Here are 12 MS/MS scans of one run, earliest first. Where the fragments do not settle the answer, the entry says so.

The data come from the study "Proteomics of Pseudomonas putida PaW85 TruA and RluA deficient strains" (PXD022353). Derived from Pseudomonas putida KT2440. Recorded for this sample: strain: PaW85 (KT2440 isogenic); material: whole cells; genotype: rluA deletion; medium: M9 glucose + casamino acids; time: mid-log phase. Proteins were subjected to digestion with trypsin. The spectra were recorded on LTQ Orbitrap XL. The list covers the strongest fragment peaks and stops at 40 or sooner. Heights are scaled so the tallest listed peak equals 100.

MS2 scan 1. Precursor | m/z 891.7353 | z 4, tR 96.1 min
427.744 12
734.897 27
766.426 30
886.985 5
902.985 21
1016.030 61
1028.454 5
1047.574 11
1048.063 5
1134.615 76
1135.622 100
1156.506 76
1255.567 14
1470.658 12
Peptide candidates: {"ERPLEPEPEVVKKPEPAPAPPPPPEPEVRPTR picked at isotope +2": 0.60}
Precursor neutral mass: 3562.912 Da (M+2 peak)
Annotated peaks: y7++ (427.744) | y13++ (734.897) | y17++ (902.985) | y19++ (1016.030) | b13++ (766.426)

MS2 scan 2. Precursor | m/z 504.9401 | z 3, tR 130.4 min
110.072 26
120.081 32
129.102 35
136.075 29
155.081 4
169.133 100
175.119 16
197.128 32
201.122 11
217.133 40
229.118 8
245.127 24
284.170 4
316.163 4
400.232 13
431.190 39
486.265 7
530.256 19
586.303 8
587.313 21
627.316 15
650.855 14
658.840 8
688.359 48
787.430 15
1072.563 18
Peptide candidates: {"PVPFADVVTTTTHK": 0.99}
PTMs: none; Chemical formula: C69H109N17O21; Cleavages seen: 8 of 13; Precursor neutral mass: 1511.798 Da
Annotated peaks: y2 (284.170) | y4 (486.265) | y5 (587.313) | y6 (688.359) | y7 (787.430) | y10 (1072.563) | y12++ (658.840) | b2 (197.128) | b6 (627.316) | y1-H2O (129.102) | a2 (169.133) | int VT (201.122) | int PF-CO (217.133) | int PF (245.127) | int PFA (316.163) | int PFAD (431.190) | int PFADV (530.256) | imm. H (110.072) | imm. F (120.081)

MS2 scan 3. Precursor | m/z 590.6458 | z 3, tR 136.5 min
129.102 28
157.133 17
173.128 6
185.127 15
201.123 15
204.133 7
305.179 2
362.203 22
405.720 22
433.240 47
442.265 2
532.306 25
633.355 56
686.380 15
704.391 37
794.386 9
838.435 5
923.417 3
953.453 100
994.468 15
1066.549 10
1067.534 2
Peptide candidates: {"KLAEEN[Ammonia-loss]GIDLATVAGTGK": 0.70}
Precursor neutral mass: 1768.916 Da
Annotated peaks: y2 (204.133) | y3 (305.179) | y4 (362.203) | y5 (433.240) | y6 (532.306) | y7 (633.355) | y8 (704.391) | b4 (442.265) | b8 (838.435) | b9 (953.453) | b10 (1066.549) | y1-H2O (129.102) | y8-H2O (686.380) | int LA-CO (157.133) | int TV-CO (173.128) | int LA (185.127) | int TV (201.123)

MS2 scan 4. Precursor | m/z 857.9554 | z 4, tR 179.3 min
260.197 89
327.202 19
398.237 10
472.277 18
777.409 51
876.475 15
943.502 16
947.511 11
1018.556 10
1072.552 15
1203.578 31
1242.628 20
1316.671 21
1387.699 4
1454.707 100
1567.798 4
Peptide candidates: unknown
Precursor neutral mass: 3427.792 Da

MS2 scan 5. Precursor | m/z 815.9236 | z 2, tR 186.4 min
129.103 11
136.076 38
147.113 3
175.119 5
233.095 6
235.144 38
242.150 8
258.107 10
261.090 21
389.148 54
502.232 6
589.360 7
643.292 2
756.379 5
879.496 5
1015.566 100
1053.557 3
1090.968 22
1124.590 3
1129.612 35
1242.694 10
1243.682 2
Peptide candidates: {"MQ[Deamidated]QLNPSEISEIIK": 0.90}
PTMs: deamidation on Q2; Chemical formula: C70H119N17O25S; Cleavages seen: 6 of 13; Precursor neutral mass: 1629.833 Da
Annotated peaks: y1 (147.113) | y5 (589.360) | y9 (1015.566) | y10 (1129.612) | y11 (1242.694) | b2 (261.090) | b3 (389.148) | b4 (502.232) | y1-H2O (129.103) | a2 (233.095) | int QL (242.150) | int Q[Deamidated]Q (258.107) | int PSEISE (643.292)

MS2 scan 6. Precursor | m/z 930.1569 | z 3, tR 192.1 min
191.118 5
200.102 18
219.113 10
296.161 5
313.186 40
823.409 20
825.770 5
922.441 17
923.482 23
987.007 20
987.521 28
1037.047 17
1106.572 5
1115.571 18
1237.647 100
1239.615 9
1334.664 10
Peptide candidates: {"QALPFGTVLTLPATGSEMNNGGVVTRR picked at isotope +2": 0.60}
Precursor neutral mass: 2787.449 Da (M+2 peak)
Annotated peaks: y16++ (823.409) | y19++ (987.007) | y22++ (1115.571) | y24++ (1237.647) | b2 (200.102) | b3 (313.186) | y22-H2O++ (1106.572) | b3-NH3 (296.161) | parent-H2O+++ (923.482)

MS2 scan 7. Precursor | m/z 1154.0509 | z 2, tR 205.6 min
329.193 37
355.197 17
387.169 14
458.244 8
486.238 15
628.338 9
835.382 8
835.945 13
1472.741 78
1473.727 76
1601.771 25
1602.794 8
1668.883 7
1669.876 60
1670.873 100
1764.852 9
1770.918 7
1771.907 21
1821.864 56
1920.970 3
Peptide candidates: {"MPSAVGYQ[Deamidated]PTLAEEMGVLQER": 0.45, "MPSAVGYQPTLAEEMGVLQ[Deamidated]ER": 0.35}
Localization is not certain.
Precursor neutral mass: 2306.087 Da
Annotated peaks under the best match: y13 (1472.741) | y14 (1601.771) | y15 (1764.852) | y16 (1821.864) | y17 (1920.970) | b4 (387.169) | b5 (486.238) | b8 (835.382) | a5 (458.244) | int PSAV (355.197)

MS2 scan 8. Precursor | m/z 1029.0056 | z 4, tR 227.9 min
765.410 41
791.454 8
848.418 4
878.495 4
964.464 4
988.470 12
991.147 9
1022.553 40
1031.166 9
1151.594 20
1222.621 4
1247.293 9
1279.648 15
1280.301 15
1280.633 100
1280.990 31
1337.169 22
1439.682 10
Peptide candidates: {"C[Carbamidomethyl]LTGYDLAHLRDEQGRFNLNSVLC[Carbamidomethyl]GAEGSLGYVVEAK picked at isotope +1": 0.90}
PTMs: carbamidomethylation on C1 and carbamidomethylation on C24; Chemical formula: C177H279N51O58S2; Cleavages seen: 9 of 36; Precursor neutral mass: 4111.993 Da (M+1 peak)
Annotated peaks: y7 (765.410) | y8 (878.495) | y10 (1022.553) | y11 (1151.594) | y12 (1222.621) | y13 (1279.648) | y14 (1439.682) | y35+++ (1280.301) | b22++ (1280.633) | b23++ (1337.169)

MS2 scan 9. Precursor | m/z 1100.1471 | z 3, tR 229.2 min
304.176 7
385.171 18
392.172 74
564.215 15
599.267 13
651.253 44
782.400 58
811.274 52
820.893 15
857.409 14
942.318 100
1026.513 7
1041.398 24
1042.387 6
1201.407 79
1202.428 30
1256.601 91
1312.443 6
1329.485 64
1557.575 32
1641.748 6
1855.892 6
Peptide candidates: {"FRPSFFPFTEPSAEVDIQC[Carbamidomethyl]VMC[Carbamidomethyl]SGN[Deamidated]GC[Carbamidomethyl]R picked at isotope +2": 0.85}
PTMs: carbamidomethylation on C19, carbamidomethylation on C22, deamidation on N25 and carbamidomethylation on C27; Chemical formula: C142H210N38O45S4; Cleavages seen: 14 of 27; Precursor neutral mass: 3297.419 Da (M+2 peak)
Annotated peaks: y3 (392.172) | y5 (564.215) | y6 (651.253) | y7 (811.274) | y8 (942.318) | y9 (1041.398) | y10 (1201.407) | y11 (1329.485) | y13 (1557.575) | b2 (304.176) | b6 (782.400) | b8 (1026.513) | b10 (1256.601) | b14++ (820.893) | y11-NH3 (1312.443) | int EPSA (385.171) | int PSAEVD (599.267)

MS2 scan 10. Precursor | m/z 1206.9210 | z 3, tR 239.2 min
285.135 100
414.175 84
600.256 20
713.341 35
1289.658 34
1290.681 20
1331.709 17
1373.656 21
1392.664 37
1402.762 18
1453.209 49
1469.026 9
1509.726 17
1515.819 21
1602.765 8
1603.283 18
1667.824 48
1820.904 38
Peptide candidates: {"FHEWLGNSWGVLFSHPADFTPVC[Carbamidomethyl]TTELGLTAK picked at isotope +1": 0.60}
Precursor neutral mass: 3617.741 Da (M+1 peak)
Annotated peaks: y12 (1289.658) | y17 (1820.904) | y27++ (1453.209) | y28++ (1509.726) | y29++ (1602.765) | b2 (285.135) | b3 (414.175) | b4 (600.256) | b5 (713.341)

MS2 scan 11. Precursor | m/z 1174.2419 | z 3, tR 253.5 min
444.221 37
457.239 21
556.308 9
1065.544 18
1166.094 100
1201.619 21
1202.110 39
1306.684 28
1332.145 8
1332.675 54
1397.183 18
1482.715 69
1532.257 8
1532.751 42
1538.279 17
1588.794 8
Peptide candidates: {"GLNTAVGDEGGFAPNLASNEDALGAIAEAVEKAGYK picked at isotope +1": 0.45}
Precursor neutral mass: 3519.704 Da (M+1 peak)
Annotated peaks: y10 (1065.544) | y13 (1306.684) | y23++ (1166.094) | y24++ (1201.619) | y27++ (1332.145) | y30++ (1482.715) | y31++ (1532.257) | b5 (457.239) | b6 (556.308) | y16-NH3 (1588.794) | b32-H2O++ (1532.751)

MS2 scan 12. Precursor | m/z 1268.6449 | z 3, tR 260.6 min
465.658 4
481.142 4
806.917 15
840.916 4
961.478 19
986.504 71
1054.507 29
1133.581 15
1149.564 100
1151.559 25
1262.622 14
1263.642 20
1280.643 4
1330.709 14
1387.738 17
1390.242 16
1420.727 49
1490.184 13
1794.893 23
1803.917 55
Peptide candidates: {"TFIDVFDAEASKLENIQFLAQGTIYPDVIESAGAK picked at isotope +3": 0.25, "TFIDIFDAEASKLDNIQFLAQGTIYPDVIESAGAK picked at isotope +3": 0.25}
Another sequence also explains some of the peaks.
Precursor neutral mass: 3802.913 Da (M+3 peak)
Annotated peaks under the best match: y10 (986.504) | y11 (1149.564) | y14 (1420.727) | b15++ (840.916) | b17++ (961.478)